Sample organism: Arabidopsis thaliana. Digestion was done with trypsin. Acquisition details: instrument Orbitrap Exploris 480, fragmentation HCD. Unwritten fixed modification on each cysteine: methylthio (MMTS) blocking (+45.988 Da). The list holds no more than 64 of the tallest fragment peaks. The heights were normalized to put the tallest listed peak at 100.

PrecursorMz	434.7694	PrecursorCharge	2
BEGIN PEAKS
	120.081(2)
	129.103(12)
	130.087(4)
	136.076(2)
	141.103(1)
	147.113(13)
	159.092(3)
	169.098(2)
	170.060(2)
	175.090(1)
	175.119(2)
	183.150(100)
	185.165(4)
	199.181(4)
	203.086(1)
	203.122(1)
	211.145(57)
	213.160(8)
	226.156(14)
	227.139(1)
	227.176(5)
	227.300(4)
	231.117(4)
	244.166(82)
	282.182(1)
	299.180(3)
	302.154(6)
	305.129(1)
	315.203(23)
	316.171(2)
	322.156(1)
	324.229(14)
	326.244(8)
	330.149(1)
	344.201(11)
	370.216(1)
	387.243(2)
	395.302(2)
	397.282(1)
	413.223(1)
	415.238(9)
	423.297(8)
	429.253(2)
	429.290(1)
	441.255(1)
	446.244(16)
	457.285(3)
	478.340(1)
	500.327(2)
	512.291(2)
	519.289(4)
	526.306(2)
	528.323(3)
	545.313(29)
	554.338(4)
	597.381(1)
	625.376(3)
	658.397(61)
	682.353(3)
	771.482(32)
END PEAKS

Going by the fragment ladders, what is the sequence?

Precursor record: m/z 434.7694 | charge 2+ | neutral mass 867.524 Da.

y ladder as read from the C-terminus, with water plus a proton (19.018) as the base:
y1 147.113: +128.095 = K
y2 244.166: +97.053 = P
y3 315.203: +71.037 = A
y4 446.244: +131.041 = M
y5 545.313: +99.069 = V
y6 658.397: +113.084 = L/I
y7 771.482: +113.085 = L/I
End of the y ladder to MH+: 97.05 = P

Series: b; read from: N-terminus; start: a proton (1.007):
b2 211.145: +210.138 = maybe L/I + P; order not shown
b3 324.229: +113.084 = L/I
b4 423.297: +99.068 = V
b5 554.338: +131.041 = M
b6 625.376: +71.038 = A
Mass difference, last b ion to MH+ minus H2O: 225.14 = maybe K + P; order not shown

The spectrum matches PLIVMAPK, whose calculated mass is 867.525 Da. The masses do not tell L from I, so that choice is not read from the ladders.

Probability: 99%
Peak labels: a2 at 183.150, y2 at 244.166, y6 at 658.397, b2 at 211.145, y7 at 771.482, y5 at 545.313, y3 at 315.203, y4 at 446.244, y2-H2O at 226.156, b3 at 324.229, y1 at 147.113, y1-H2O at 129.103, internal-IVM at 344.201, internal-IVMA at 415.238, internal-IV at 213.160, b4 at 423.297, internal-LIV at 326.244, internal-VMA at 302.154, internal-LI at 227.176, internal-LI-CO at 199.181, y1-NH3 at 130.087, internal-IV-CO at 185.165, internal-VM at 231.117, b5 at 554.338, internal-LIVM at 457.285, b6 at 625.376, internal-AP at 169.098, a4 at 395.302, internal-AP-CO at 141.103, internal-VM-CO at 203.122, internal-MA-CO at 175.090, internal-MA at 203.086, a6 at 597.381, y2-NH3 at 227.139